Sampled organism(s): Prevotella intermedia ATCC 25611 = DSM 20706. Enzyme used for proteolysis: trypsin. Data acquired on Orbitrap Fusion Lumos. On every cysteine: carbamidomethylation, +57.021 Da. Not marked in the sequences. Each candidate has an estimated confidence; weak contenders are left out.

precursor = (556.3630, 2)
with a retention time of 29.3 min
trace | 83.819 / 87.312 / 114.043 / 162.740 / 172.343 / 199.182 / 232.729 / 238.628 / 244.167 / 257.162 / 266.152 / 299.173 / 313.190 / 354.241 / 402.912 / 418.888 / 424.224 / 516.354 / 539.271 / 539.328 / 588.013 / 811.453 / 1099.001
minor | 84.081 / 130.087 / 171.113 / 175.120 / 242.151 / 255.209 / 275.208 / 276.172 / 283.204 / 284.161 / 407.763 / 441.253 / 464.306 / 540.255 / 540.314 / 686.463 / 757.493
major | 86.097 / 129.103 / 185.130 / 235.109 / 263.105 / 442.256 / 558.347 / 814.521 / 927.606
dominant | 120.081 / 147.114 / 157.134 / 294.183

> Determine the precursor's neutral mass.
First m/z − 1.00728, then × 2: 1110.711 Da.

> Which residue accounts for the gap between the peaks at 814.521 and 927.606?
gap=113.085; residue=leucine or isoleucine (L/I); residue mass=113.084

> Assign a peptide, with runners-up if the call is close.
{"AILGAAVQLKK": "99%"}

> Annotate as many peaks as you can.
157.13 a2, 147.11 y1, 129.10 y1-H2O, 814.52 y8, 185.13 b2, 86.10 immonium L/I, 927.61 y9, 464.31 y9^2, 130.09 y1-NH3, 686.46 y6, 84.08 immonium K-NH3, 757.49 y7, 275.21 y2, 242.15 internal LGA, 407.76 y8^2, 516.35 y4, 313.19 internal LGAA, 299.17 internal AVQ